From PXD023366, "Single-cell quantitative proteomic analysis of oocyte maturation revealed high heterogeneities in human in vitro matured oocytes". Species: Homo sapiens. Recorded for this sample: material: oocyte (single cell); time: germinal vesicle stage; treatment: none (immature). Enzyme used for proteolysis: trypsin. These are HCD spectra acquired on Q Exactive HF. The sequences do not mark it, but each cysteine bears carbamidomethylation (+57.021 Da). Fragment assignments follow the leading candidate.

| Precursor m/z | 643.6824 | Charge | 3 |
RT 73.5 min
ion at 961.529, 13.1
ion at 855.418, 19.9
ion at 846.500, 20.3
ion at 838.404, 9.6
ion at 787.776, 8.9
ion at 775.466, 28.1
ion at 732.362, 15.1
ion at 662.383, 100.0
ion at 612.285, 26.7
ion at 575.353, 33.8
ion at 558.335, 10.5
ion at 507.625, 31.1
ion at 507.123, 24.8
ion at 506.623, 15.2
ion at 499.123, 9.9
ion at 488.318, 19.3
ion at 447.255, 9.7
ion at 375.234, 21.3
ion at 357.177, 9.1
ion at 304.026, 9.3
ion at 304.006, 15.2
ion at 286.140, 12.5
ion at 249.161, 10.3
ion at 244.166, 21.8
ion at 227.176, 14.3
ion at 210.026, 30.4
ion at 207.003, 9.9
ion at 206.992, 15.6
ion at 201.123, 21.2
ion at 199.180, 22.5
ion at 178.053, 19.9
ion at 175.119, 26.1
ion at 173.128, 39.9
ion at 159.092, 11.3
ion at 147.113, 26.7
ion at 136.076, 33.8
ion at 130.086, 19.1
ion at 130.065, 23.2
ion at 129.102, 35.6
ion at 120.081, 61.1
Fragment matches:
y(1)	175.119
a(2)	199.180
b(2)	227.176
internal-GLD	286.140
internal-DAGL	357.177
y(3)	375.234
y(4)	488.318
y(5)	575.353
y(6)	662.383
y(7)	775.466
y(8)	846.500
b(8)	855.418
y(9)	961.529
Possible sequences:
  IIQEQDAGLDALSSIISR, probability 99%
Calculated monoisotopic mass: 1928.0215 Da
Error: +2.0 ppm
Explained intensity: 38%
Backbone bonds with an ion: 10 of 17
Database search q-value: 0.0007
Protein: Syntaxin-8 (STX8, Q9UNK0)
Residues: 147-164
Protein's organism: Homo sapiens
Order not shown by the fragments: Q3-G8, I16-S17